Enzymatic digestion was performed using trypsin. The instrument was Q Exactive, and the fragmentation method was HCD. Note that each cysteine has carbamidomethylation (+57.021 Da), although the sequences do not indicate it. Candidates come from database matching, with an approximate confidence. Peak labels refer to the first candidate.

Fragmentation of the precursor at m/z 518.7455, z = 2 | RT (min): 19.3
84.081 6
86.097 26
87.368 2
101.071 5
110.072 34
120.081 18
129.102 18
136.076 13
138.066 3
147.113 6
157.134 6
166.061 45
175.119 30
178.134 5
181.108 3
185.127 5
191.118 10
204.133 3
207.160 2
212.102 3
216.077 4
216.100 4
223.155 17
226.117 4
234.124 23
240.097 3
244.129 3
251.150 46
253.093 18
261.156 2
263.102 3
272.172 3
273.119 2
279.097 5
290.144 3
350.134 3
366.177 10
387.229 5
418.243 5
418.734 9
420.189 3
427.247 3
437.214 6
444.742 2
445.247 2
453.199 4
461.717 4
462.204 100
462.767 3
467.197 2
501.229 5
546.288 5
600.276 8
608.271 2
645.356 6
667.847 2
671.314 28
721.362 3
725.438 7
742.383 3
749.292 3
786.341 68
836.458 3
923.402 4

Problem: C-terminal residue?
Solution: R, that is, arginine.

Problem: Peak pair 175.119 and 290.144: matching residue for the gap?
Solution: A difference of 115.025 is observed; it matches aspartate (D), residue mass 115.027.

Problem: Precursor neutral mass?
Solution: The neutral mass is 1035.476 Da, from (m/z − 1.00728) × 2.

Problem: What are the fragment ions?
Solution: y1 175.119, y2 290.144, y5 671.314, y6 786.341, y7 923.402, y7++ 462.204, b2 251.150, b3 366.177, b4 437.214, b5 600.276, y2-NH3 273.119, y3-NH3 420.189, y7-H2O++ 453.199, a2 223.155, HD internal 253.093, FD internal 263.102, DAY internal 350.134, imm. L/I 86.097, imm. H 110.072, imm. F 120.081, imm. Y 136.076

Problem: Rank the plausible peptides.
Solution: IHDAYFDR (99%)

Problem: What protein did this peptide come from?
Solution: non-specific serine/threonine protein kinase (PSYICH_LOCUS4557, A0A9P0CR31), residues 8255 to 8262.

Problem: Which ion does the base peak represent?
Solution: Identity of m/z 462.204: y7++ - the last 7 residues (HDAYFDR), charge 2+.

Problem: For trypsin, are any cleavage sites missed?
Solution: Zero missed sites.